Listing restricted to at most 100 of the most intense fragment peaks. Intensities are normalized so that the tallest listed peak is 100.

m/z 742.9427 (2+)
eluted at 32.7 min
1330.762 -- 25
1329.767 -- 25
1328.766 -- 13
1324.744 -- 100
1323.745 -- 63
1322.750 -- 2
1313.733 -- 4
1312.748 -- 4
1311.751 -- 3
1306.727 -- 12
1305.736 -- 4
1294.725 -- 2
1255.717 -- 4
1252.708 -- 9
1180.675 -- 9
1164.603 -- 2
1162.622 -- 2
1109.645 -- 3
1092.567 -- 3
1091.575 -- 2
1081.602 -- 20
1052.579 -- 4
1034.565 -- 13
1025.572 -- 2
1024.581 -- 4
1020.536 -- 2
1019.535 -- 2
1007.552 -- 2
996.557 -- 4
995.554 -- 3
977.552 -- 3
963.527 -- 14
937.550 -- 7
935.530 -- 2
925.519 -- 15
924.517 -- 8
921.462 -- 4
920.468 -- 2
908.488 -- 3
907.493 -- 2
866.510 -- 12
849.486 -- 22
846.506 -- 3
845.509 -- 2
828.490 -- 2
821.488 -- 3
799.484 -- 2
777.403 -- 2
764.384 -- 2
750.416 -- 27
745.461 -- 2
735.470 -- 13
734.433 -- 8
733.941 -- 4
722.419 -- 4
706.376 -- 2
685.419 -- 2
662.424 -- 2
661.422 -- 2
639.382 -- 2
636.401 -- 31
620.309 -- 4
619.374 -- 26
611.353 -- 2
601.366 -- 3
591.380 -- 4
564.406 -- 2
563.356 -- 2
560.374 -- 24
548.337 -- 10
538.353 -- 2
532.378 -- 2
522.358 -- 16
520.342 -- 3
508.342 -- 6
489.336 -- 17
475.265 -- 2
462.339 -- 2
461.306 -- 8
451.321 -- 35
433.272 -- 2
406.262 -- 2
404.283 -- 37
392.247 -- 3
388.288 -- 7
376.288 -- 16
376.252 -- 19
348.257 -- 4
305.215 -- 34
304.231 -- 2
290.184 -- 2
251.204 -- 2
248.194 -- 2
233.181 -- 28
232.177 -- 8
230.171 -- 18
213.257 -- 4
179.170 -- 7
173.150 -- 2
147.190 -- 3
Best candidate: (tmtpro)-VGSAMVNAK(tmtpro)
Certainty: firm
Mods: a TMTpro tag on the N-terminus and a TMTpro tag on K9
Elemental formula: C52[13C]14H115N13[15N]4O18S
Precursor error: +2.1 ppm
Matched intensity: 41%
Bond coverage: 8 of 8
Source protein: Coagulation factor XIII A chain (F13A1, P00488)
Protein positions: 262-270
Protein's organism: Homo sapiens
Order not fixed by the main ion series: none
Assignments: cleaved tag (305.215) | a1 (376.288) | b1 (404.283) | y1 (451.321) | b2 (461.306) | a3 (520.342) | y2 (522.358) | b3 (548.337) | a4 (591.380) | b4-18 (601.366) | b4 (619.374) | y3 (636.401) | a5 (722.419) | p-18(2+) (733.941) | p-17(2+) (734.433) | y4 (735.470) | b5 (750.416) | a6 (821.488) | b6 (849.486) | y5 (866.510) | a7 (935.530) | y6 (937.550) | b7 (963.527) | y7-17 (1007.552) | y7 (1024.581) | b8 (1034.565) | y8 (1081.602)

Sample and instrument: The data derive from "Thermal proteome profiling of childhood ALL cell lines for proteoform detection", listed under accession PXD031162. The biological material was derived from Homo sapiens. The proteins underwent trypsin digestion. For these measurements the instrument was Q Exactive HF and fragmentation was done by HCD.